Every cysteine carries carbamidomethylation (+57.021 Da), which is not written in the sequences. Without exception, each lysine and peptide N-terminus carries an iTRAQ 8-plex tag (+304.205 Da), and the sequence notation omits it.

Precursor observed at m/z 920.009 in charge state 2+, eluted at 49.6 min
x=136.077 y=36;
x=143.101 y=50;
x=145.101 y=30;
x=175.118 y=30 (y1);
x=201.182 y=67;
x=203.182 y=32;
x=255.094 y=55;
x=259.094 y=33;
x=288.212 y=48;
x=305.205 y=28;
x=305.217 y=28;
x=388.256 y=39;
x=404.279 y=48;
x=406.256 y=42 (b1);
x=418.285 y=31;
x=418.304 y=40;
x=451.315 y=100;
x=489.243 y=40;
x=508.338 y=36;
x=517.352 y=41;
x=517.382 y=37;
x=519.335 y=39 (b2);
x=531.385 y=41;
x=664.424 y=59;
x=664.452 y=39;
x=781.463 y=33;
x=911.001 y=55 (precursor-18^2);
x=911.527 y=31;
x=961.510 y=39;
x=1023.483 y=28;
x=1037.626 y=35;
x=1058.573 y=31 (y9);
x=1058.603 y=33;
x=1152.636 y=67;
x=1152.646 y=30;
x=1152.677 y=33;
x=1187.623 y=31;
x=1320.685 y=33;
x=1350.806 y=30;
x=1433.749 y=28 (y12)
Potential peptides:
1. TLFDLQEISAEIR, probability 90%
Theoretical neutral mass: 1838.0092 Da
Explained intensity: 14%
Bonds covered: 4 of 12
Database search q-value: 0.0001
Neutral mass: 1838.003 Da

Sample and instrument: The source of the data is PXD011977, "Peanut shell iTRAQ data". organism=Arachis hypogaea. Sample details: run type: fraction series; material: shell; extract: high-pH reversed-phase peptide fraction; itraq channels: mixed treatment conditions. The enzyme used for digestion was trypsin. Tandem mass spectra were obtained on TripleTOF 5600.